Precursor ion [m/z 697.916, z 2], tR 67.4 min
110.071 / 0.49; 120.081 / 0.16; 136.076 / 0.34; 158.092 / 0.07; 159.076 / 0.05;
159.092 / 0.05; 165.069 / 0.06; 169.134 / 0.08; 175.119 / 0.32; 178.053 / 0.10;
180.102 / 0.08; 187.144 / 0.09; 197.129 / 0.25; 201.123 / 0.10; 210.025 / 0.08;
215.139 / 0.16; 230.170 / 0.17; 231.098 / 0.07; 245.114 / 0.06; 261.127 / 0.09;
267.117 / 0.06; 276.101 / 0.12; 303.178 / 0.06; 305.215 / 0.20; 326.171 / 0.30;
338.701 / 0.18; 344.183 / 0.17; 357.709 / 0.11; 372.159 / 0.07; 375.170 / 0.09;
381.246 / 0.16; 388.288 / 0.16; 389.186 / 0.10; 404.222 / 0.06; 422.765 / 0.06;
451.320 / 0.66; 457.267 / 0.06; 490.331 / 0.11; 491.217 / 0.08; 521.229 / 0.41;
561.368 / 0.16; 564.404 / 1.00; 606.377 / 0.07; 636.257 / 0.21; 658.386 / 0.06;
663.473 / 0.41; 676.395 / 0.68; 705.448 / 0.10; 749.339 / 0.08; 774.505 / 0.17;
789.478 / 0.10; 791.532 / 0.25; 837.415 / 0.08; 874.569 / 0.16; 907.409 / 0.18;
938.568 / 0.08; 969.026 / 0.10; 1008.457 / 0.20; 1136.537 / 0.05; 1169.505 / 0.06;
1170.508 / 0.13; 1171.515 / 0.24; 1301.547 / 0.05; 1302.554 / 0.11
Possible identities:
1) ITELM[Oxidation]QVLK[TMTpro] | 99%
PTMs: oxidation on M5 and a TMTpro tag on K9; Elemental formula: C56[13C]7H112N12[15N]2O18S; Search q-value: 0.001; Neutral mass: 1393.817 Da
What each peak is: 187.144 [a2], 197.129 [b2-18], 215.139 [b2], 305.215 [tag ion], 326.171 [b3-18], 344.183 [b3], 375.170 [int. M[Oxidation]QV], 389.186 [int. LM[Oxidation]Q], 451.320 [y1], 457.267 [b4], 491.217 [int. TELM[Oxidation]], 564.404 [y2], 663.473 [y3], 774.505 [y4-17], 791.532 [y4], 874.569 [y5-64], 938.568 [y5]

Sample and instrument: Organisms in this study: Acyrthosiphon pisum and Mus musculus. Sample conditions: material: tissue membrane protein fraction (pooled TMT mix of six tissues); tmt channels: kidney, heart, brain, liver, brown adipose tissue, white adipose tissue (2 replicates each), tissue mixture; extract: SDC-ACE enriched de-palmitoylated peptides; method: TMTpro labelling, high pH RP fractionation, Orbitrap Exploris 480, HCD; fraction: high pH fraction 04. Cleavage enzyme: trypsin. MS/MS fragmentation: HCD.